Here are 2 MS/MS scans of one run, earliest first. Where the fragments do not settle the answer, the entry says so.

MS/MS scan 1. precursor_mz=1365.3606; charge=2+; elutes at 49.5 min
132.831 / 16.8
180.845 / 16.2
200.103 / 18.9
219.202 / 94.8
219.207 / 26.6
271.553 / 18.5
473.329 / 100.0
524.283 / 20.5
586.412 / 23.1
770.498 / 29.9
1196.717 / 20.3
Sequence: (tmt)-LLGGVTIAQGGVLPNIQAVLLPK(tmt)
Chance of being right: 60%
Competing matches: none
Peak assignments: 473.329: y2, 770.498: b6, 586.412: y3, 524.283: int(PNIQA), 1196.717: b11, 200.103: int(AQ)

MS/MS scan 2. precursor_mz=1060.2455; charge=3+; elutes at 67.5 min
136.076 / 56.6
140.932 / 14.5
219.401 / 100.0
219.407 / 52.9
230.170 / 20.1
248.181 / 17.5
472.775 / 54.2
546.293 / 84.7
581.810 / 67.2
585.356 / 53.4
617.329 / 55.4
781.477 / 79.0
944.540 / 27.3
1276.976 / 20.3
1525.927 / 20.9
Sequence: (tmt)-VGAGAPVYM(ox)AAVLEYLTAEILELAGNAAR
Chance of being right: 60%
Competing matches: none
Peak assignments: 781.477: b7, 136.076: Imm-Y, 585.356: b5, 944.540: b8, 230.170: intact tag

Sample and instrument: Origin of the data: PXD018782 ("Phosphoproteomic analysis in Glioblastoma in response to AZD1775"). This sample is of Homo sapiens origin. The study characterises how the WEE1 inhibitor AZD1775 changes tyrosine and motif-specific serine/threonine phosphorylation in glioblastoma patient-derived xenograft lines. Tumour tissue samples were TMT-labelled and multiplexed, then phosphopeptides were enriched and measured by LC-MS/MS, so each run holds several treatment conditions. Proteins were digested with trypsin. Fragmentation | HCD.